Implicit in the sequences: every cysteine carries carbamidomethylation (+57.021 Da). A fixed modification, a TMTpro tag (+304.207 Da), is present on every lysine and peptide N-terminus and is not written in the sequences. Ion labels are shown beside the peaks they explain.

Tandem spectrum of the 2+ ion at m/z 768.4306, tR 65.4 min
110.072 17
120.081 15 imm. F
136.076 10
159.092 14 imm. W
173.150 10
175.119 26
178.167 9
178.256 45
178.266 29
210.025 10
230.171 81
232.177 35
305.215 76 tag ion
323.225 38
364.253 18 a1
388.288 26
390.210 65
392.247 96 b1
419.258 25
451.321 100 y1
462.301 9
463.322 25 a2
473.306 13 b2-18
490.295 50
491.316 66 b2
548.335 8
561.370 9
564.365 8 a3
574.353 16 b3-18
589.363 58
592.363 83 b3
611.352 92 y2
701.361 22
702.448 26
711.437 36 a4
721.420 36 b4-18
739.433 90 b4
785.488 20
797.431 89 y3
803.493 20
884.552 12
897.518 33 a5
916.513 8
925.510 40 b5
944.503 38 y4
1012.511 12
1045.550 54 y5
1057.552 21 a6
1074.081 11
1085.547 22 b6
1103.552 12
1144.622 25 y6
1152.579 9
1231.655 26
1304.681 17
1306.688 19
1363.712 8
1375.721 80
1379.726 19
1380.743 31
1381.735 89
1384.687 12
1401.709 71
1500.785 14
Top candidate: SVTFWCK, probability 99%
Modifications: only the fixed ones
Chemical formula: C59[13C]14H112N12[15N]4O17S
Calculated monoisotopic mass: 1534.8463 Da
Error: +0.2 ppm
Bonds covered: 6 of 6
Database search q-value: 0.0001
Source protein: Titin (Ttn, A2ASS6)
Position in protein: 14539-14545
Species: Mus musculus
Residues the ladder does not order: none

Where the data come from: Species: Mus musculus. Sample conditions: material: heart. The proteins underwent trypsin digestion. Mass spectrometer Orbitrap Fusion Lumos, fragmentation HCD.